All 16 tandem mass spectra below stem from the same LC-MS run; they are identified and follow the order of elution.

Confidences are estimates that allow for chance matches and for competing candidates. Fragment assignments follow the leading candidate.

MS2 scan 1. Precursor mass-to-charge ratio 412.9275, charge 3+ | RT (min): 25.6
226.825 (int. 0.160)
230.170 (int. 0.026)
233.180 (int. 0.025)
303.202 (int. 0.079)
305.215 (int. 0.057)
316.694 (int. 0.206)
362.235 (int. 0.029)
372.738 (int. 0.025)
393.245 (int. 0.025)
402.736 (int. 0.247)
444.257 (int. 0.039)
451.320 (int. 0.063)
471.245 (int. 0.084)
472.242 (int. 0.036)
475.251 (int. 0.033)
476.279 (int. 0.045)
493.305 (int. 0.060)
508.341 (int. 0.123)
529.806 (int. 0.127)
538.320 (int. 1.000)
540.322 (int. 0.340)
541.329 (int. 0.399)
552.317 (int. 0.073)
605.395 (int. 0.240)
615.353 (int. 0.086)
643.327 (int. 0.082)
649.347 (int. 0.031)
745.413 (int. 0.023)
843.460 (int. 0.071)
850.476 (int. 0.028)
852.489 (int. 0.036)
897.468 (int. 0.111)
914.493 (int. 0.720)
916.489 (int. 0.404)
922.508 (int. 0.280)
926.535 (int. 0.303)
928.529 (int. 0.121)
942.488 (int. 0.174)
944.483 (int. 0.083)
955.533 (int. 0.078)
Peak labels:
451.320	y1
508.341	y2
605.395	y3
303.202	y3^2
362.235	b1
476.279	b3
316.694	b4^2
372.738	y4-NH3^2
615.353	b4-NH3
305.215	cleaved tag
Candidates, best first:
#1 (+304.21)-GGGRPGK(+304.21) (90%)
Stretches of unproven order: none

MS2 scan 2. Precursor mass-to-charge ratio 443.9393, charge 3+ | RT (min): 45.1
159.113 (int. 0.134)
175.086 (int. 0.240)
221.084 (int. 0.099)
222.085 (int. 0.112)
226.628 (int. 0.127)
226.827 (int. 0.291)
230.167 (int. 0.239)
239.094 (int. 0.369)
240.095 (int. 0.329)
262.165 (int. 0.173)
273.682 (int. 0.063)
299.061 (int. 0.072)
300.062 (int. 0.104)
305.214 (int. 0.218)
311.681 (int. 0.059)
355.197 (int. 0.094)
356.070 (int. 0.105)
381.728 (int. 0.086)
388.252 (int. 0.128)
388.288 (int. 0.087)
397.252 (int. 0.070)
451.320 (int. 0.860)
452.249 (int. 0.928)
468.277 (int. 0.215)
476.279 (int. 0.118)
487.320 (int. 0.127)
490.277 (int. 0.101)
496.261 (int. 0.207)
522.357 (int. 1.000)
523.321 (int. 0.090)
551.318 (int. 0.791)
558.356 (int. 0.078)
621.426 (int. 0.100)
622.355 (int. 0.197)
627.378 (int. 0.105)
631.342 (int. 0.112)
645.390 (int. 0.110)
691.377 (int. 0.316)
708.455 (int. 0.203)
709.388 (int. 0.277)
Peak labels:
451.320	y1
522.357	y2
621.426	y3
708.455	y4
452.249	b1
551.318	b2
622.355	b3
709.388	b4
487.320	b2-CH4SO
558.356	b3-CH4SO
645.390	b4-CH4SO
691.377	b4-H2O
523.321	a2
305.214	cleaved tag
Candidates, best first:
#1 (+304.21)-M(+15.99)VASVAK(+304.21) (99%)
Stretches of unproven order: none

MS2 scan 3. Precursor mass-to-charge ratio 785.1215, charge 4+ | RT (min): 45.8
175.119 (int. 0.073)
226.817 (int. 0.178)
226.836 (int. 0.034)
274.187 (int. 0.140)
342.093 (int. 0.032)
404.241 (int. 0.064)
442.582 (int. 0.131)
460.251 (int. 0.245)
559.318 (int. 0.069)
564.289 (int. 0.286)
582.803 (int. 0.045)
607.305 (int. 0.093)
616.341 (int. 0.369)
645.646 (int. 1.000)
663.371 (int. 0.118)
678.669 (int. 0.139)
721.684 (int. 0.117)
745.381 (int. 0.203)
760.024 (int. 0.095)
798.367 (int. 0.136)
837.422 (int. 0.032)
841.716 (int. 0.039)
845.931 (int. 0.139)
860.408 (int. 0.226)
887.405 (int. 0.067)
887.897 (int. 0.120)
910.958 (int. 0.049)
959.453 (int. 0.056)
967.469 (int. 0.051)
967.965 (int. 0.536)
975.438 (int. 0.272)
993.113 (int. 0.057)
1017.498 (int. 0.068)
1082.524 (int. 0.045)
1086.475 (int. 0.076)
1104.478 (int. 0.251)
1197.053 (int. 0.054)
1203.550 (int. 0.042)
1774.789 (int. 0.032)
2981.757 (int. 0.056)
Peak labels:
175.119	y1
274.187	y2
460.251	y4
559.318	y5
616.341	y6
745.381	y7
860.408	y8
975.438	y9
1104.478	y10
1203.550	y11
404.241	b5^3
663.371	b6^2
442.582	b6^3
845.931	b9^2
564.289	b9^3
607.305	b10^3
967.965	b11^2
645.646	b11^3
1017.498	b12^2
678.669	b12^3
721.684	b13^3
760.024	b14^3
1197.053	b15^2
798.367	b15^3
1086.475	y10-H2O
837.422	b9-NH3^2
959.453	b11-NH3^2
Candidates, best first:
#1 (+304.21)-SK(+304.21)RDDDSYDEDVEDDEGVGEVR (99%)
Stretches of unproven order: S1-D5, S7-D9, G19-E20

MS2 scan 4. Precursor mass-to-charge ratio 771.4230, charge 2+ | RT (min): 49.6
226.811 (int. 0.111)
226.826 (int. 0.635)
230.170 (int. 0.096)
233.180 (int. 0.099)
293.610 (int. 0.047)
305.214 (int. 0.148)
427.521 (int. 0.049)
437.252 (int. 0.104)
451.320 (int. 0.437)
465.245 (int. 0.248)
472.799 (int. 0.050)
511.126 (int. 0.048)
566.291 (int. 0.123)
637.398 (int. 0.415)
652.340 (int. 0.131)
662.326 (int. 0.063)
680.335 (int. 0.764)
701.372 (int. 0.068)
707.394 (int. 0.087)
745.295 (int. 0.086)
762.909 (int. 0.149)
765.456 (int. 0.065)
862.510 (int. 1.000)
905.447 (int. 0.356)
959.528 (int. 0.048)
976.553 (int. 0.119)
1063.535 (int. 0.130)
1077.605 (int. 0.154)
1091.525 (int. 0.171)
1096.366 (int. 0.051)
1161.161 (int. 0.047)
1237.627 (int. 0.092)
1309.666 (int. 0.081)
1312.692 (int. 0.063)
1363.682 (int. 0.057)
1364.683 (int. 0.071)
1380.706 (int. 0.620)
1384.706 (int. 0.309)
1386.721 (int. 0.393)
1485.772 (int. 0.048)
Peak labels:
451.320	y1
637.398	y2
765.456	y3
862.510	y4
976.553	y5
1077.605	y6
465.245	b1
566.291	b2
680.335	b3
905.447	b5
1091.525	b6
959.528	y5-NH3
662.326	b3-H2O
437.252	a1
652.340	a3
1063.535	a6
762.909	precursor-NH3^2
305.214	cleaved tag
Candidates, best first:
#1 (+304.21)-C(+57.02)TNPQWK(+304.21) (99%)
Stretches of unproven order: none

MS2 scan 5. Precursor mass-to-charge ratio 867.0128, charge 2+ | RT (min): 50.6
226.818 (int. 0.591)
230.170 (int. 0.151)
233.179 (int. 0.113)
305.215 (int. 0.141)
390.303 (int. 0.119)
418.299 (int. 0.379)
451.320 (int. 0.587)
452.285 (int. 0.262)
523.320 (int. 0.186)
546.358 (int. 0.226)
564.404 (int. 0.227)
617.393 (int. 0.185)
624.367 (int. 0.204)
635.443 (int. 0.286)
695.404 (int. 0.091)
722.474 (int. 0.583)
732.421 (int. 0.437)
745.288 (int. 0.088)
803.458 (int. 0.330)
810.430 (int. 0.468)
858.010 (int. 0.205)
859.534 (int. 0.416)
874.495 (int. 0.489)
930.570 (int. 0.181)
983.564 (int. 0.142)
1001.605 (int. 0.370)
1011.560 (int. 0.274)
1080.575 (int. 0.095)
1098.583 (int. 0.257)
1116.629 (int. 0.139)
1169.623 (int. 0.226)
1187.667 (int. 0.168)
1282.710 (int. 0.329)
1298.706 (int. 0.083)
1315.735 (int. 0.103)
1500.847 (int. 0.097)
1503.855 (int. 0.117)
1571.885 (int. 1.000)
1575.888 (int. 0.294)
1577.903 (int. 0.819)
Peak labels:
451.320	y1
564.404	y2
635.443	y3
722.474	y4
859.534	y5
930.570	y6
1001.605	y7
1116.629	y8
1187.667	y9
1315.735	y10
418.299	b1
546.358	b2
617.393	b3
732.421	b4
803.458	b5
874.495	b6
1011.560	b7
1098.583	b8
1169.623	b9
1282.710	b10
1298.706	y10-NH3
1080.575	b8-H2O
390.303	a1
983.564	a7
858.010	precursor-H2O^2
305.215	cleaved tag
Candidates, best first:
#1 (+304.21)-LQADAAHSALK(+304.21) (99%)
Stretches of unproven order: none

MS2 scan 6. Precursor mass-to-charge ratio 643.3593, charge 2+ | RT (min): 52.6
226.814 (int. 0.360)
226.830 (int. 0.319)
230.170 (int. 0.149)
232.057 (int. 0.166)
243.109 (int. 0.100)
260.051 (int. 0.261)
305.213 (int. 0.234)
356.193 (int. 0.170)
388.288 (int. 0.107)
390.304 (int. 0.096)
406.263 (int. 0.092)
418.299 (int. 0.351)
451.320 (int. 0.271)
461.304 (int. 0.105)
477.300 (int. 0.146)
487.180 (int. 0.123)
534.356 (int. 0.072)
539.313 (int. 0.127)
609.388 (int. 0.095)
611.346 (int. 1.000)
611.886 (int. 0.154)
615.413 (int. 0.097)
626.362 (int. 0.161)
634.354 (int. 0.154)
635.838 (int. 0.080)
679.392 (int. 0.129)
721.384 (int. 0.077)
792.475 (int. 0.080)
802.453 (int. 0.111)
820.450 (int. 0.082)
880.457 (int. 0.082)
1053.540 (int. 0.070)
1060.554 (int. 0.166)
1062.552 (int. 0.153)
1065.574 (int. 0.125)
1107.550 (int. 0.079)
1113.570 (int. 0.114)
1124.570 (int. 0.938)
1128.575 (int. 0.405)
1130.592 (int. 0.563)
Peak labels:
880.457	y8
406.263	b1
679.392	b4
792.475	b5
634.354	precursor-H2O^2
305.213	cleaved tag
Candidates, best first:
#1 (+304.21)-TVSSIMTSR (90%)
Stretches of unproven order: V2-S4, M6-R9

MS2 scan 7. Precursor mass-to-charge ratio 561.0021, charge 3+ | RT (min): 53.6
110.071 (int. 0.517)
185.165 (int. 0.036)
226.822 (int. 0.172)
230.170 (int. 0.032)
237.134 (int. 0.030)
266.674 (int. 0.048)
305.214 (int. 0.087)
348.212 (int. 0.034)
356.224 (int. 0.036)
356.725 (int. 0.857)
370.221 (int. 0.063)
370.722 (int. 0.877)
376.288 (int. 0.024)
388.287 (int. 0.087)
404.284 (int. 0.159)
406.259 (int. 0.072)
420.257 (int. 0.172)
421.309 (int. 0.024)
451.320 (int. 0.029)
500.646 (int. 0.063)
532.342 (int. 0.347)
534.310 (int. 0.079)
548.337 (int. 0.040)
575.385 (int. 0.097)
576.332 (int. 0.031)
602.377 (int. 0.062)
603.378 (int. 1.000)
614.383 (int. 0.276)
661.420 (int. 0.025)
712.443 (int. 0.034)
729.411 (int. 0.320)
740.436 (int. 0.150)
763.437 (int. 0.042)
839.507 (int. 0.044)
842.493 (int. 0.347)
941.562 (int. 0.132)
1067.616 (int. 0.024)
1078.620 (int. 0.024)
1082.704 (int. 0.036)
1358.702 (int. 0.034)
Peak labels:
614.383	y2
729.411	y3
842.493	y4
941.562	y5
1078.620	y6
404.284	b1
532.342	b2
603.378	b3
740.436	b4
370.722	b4^2
839.507	b5
420.257	b5^2
1067.616	b7
534.310	b7^2
376.288	a1
575.385	a3
712.443	a4
237.134	int(HV)
548.337	int(DK(+304.21))
661.420	int(IDK(+304.21))
110.071	imm H
305.214	cleaved tag
Candidates, best first:
#1 (+304.21)-VQAHVIDK(+304.21)Y (99%)
Stretches of unproven order: K8-Y9

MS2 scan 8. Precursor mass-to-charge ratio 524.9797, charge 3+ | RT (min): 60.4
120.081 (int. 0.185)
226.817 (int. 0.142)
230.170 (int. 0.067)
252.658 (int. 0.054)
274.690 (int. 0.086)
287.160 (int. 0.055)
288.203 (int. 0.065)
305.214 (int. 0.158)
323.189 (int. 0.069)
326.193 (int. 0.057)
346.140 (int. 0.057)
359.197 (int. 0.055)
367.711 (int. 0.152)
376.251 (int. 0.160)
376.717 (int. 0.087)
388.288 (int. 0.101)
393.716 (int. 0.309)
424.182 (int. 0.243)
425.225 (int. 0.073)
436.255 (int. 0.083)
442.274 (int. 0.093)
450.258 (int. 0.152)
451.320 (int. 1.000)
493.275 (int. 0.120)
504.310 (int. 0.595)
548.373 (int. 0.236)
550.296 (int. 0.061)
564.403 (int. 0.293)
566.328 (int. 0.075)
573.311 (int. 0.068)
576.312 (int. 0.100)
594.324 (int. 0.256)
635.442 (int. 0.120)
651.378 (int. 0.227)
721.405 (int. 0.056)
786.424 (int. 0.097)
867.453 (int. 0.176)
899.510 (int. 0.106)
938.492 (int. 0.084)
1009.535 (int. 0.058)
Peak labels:
451.320	y1
564.403	y2
635.442	y3
376.251	b1
504.310	b2
651.378	b3
867.453	b5
938.492	b6
1009.535	b7
120.081	imm F
305.214	cleaved tag
Candidates, best first:
#1 (+304.21)-AQFTDAAIK(+304.21) (99%)
Stretches of unproven order: T4-D5

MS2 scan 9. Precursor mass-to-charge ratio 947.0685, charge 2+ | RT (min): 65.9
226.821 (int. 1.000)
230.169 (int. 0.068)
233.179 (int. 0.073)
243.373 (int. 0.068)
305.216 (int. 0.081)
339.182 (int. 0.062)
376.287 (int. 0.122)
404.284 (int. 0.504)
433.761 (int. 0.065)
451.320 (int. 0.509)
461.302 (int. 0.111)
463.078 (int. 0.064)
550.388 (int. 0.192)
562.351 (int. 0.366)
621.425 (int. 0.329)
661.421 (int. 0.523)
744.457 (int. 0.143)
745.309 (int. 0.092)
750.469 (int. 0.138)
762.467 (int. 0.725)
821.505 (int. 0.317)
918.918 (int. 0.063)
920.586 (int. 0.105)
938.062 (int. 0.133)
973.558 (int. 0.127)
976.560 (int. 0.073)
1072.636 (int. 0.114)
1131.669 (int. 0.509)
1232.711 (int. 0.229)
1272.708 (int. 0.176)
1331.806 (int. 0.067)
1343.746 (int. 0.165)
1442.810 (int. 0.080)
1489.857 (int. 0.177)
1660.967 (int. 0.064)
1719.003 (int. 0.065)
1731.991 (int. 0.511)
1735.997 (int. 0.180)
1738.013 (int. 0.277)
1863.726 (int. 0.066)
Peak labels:
451.320	y1
550.388	y2
621.425	y3
750.469	y4
821.505	y5
1131.669	y8
1232.711	y9
1489.857	y12
404.284	b1
461.302	b2
562.351	b3
661.421	b4
762.467	b5
973.558	b7
1072.636	b8
1272.708	b10
1343.746	b11
1442.810	b12
744.457	b5-H2O
376.287	a1
938.062	precursor-H2O^2
305.216	cleaved tag
Candidates, best first:
#1 (+304.21)-VGTVTPNVAEAVK(+304.21) (99%)
Stretches of unproven order: P6-N7

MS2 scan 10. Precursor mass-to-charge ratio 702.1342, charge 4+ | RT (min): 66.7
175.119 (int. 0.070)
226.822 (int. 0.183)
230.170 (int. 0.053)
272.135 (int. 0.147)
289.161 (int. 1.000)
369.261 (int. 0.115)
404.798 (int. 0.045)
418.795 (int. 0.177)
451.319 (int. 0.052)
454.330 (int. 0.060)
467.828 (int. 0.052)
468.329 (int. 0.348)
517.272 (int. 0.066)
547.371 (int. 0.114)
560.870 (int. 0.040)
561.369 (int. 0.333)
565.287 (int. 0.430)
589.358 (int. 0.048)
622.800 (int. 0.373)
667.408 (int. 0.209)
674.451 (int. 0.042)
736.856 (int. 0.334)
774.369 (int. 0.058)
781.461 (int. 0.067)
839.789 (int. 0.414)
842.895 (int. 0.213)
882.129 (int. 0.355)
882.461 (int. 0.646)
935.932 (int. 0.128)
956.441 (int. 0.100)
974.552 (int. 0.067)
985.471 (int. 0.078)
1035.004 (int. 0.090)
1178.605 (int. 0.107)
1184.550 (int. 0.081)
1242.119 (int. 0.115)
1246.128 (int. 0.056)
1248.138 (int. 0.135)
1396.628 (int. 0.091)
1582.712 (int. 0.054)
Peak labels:
175.119	y1
289.161	y2
517.272	y4
774.369	y6
565.287	y9^2
622.800	y10^2
736.856	y12^2
842.895	y14^2
935.932	y15^2
985.471	y16^2
1035.004	y17^2
369.261	b1^2
418.795	b2^2
468.329	b3^2
561.369	b4^2
667.408	b6^2
781.461	b8^2
839.789	b16^3
272.135	y2-NH3
Candidates, best first:
#1 (+304.21)-K(+304.21)VVWPDLDDAQRQELDNR (99%)
Stretches of unproven order: P5-D6, L7-D8, A10-R12, Q13-E14, L15-D16

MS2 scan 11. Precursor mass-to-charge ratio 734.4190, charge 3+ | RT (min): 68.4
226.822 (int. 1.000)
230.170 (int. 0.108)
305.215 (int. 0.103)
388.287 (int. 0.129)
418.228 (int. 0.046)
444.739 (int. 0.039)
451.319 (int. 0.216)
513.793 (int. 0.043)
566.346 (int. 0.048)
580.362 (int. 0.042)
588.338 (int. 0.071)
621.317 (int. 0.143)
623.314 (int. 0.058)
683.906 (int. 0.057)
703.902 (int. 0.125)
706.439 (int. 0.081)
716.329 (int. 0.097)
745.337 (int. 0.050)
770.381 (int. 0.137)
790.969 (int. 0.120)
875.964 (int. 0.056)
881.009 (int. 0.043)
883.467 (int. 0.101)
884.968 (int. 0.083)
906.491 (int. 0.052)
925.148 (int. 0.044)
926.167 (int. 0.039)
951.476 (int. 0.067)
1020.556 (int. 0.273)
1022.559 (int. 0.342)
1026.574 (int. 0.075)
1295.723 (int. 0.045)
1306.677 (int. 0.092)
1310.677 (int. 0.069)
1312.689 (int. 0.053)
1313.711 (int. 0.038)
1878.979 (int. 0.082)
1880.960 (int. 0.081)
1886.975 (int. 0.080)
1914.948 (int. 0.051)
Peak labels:
451.319	y1
566.346	y2
1026.574	y6
513.793	y6^2
683.906	y9^2
790.969	y11^2
621.317	b3
906.491	b6
588.338	b8^2
875.964	b13^2
305.215	cleaved tag
Candidates, best first:
#1 (+304.21)-SNDITALRPYLSDK(+304.21) (90%)
Stretches of unproven order: S1-D3, I4-T5, L7-R8, P9-S12

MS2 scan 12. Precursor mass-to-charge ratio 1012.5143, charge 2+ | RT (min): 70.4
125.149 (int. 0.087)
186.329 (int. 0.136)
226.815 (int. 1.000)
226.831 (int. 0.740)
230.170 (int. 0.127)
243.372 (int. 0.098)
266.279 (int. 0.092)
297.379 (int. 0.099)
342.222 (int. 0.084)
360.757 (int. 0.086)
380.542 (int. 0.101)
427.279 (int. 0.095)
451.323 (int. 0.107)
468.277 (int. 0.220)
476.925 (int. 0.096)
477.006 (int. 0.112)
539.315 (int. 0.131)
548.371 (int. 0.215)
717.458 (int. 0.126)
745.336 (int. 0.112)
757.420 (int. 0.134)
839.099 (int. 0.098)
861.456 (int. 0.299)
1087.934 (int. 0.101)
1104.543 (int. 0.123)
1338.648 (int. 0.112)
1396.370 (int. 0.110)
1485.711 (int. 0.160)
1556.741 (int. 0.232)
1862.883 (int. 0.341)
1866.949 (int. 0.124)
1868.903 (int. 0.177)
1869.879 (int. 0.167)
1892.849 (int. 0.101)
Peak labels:
861.456	y8
1104.543	y11
1338.648	y13
1485.711	y14
1556.741	y15
468.277	b1
539.315	b2
757.420	b4
Candidates, best first:
#1 (+304.21)-YAFAYGADAVYAGQPR (90%)
Stretches of unproven order: G6-D8, A9-R16

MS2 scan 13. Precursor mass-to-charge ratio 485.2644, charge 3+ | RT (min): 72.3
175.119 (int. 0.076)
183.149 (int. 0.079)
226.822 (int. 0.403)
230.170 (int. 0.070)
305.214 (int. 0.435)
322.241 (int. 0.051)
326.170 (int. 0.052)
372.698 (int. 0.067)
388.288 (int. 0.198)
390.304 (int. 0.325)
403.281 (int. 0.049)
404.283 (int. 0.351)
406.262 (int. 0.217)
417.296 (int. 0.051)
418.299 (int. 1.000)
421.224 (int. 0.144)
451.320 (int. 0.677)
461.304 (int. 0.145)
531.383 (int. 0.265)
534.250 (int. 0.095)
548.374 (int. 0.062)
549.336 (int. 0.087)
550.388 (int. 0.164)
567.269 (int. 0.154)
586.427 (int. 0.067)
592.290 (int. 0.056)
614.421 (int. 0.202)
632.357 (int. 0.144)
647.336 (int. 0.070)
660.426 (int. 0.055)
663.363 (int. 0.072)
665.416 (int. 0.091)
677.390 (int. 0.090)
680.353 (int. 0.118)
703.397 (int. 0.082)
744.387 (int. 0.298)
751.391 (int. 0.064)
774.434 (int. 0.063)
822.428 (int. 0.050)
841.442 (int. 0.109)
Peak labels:
175.119	y1
567.269	y4
680.353	y5
751.391	y6
822.428	y7
406.262	b1
632.357	b3
703.397	b4
774.434	b5
305.214	cleaved tag
Candidates, best first:
#1 (+304.21)-TPEAALNFMR (90%)
Stretches of unproven order: P2-E3, N7-M9
Likely interfering peptide: (+304.21)-VPLPPLTEER/3 at m/z 485.62, with y4 534.250, b3 614.421, y5 647.336, y6 744.387, y7 841.442

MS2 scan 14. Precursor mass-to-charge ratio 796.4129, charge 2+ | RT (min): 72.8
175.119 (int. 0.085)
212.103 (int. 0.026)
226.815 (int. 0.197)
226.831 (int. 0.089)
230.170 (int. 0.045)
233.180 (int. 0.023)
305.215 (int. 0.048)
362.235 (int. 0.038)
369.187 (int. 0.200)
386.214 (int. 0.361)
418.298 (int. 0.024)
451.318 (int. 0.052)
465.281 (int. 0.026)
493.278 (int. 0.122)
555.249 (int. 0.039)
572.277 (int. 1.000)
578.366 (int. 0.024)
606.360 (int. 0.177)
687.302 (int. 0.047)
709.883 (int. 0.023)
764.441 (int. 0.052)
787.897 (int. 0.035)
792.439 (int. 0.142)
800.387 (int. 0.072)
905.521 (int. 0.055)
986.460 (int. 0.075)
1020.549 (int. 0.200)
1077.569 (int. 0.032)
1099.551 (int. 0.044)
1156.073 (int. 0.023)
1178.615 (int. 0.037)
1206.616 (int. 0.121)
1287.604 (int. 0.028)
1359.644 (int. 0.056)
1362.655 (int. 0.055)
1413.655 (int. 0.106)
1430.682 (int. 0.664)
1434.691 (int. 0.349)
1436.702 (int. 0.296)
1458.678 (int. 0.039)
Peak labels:
175.119	y1
386.214	y3
572.277	y5
687.302	y6
800.387	y7
986.460	y8
1099.551	y9
362.235	b1
493.278	b2
606.360	b3
792.439	b4
905.521	b5
1020.549	b6
1077.569	b7
1206.616	b8
369.187	y3-NH3
555.249	y5-NH3
465.281	a2
578.366	a3
764.441	a4
1178.615	a8
787.897	precursor-NH3^2
212.103	int(PN)
305.215	cleaved tag
Candidates, best first:
#1 (+304.21)-GMLWIDGEPNR (99%)
Stretches of unproven order: P9-N10

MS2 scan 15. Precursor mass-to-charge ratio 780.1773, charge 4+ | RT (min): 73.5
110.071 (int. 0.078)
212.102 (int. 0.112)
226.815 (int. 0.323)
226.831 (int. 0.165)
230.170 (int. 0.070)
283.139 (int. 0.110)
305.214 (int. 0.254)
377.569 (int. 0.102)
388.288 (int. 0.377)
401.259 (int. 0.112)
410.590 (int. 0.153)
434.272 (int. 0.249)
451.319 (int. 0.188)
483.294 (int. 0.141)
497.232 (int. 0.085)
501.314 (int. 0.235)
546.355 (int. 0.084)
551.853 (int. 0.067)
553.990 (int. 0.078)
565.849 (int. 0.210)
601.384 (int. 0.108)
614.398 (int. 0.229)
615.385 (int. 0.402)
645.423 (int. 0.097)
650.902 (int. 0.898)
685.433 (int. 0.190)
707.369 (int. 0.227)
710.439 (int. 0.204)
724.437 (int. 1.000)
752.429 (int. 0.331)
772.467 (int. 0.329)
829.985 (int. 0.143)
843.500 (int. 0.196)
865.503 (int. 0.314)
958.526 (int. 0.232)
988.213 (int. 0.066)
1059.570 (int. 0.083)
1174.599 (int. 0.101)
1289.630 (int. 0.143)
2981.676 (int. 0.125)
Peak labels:
501.314	y5
614.398	y6
685.433	y7
772.467	y8
843.500	y9
958.526	y10
1059.570	y11
1174.599	y12
1289.630	y13
565.849	b5^2
377.569	b5^3
615.385	b6^2
410.590	b6^3
650.902	b7^2
434.272	b7^3
724.437	b8^2
483.294	b8^3
829.985	b11^2
865.503	b12^2
212.102	int(PGG)
283.139	int(PGGA)
497.232	int(PGGAVD)
110.071	imm H
305.214	cleaved tag
Candidates, best first:
#1 (+304.21)-K(+304.21)HAGQVAFPGGAVDDTDASAIAAALR (99%)
Stretches of unproven order: K1-Q5, P9-G11, A22-R26

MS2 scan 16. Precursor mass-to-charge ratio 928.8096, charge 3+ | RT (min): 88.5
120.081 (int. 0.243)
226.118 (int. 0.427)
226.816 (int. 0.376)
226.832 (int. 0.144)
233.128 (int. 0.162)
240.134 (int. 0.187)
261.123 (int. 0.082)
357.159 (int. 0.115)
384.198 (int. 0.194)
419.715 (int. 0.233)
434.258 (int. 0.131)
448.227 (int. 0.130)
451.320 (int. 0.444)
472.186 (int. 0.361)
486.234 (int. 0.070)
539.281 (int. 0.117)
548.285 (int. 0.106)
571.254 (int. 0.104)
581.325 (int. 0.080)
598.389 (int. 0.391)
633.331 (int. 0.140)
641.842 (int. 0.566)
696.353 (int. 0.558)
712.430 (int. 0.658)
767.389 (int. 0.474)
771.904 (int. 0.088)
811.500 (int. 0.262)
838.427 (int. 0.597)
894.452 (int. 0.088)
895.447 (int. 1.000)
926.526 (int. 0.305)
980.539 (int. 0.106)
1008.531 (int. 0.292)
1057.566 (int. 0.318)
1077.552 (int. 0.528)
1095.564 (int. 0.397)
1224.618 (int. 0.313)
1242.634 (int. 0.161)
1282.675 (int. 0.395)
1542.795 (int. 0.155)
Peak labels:
451.320	y1
598.389	y2
712.430	y3
811.500	y4
926.526	y5
1057.566	y6
1282.675	y8
641.842	y8^2
1542.795	y10
771.904	y10^2
434.258	b1
581.325	b2
696.353	b3
767.389	b4
838.427	b5
895.447	b6
1008.531	b7
1095.564	b8
1242.634	b9
633.331	y8-NH3^2
1077.552	b8-H2O
1224.618	b9-H2O
980.539	a7
226.118	int(PQ)
233.128	int(PY-CO)
261.123	int(PY)
357.159	int(PQM)
472.186	int(PQMD)
486.234	int(PYPQ)
571.254	int(PQMDV)
120.081	imm F
Candidates, best first:
#1 (+304.21)-EFDAAGISFPYPQMDVNFK(+304.21) (99%)
Stretches of unproven order: P10-Y11, P12-Q13

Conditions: The peptides result from digestion with trypsin. Spectra were acquired on Orbitrap Fusion Lumos.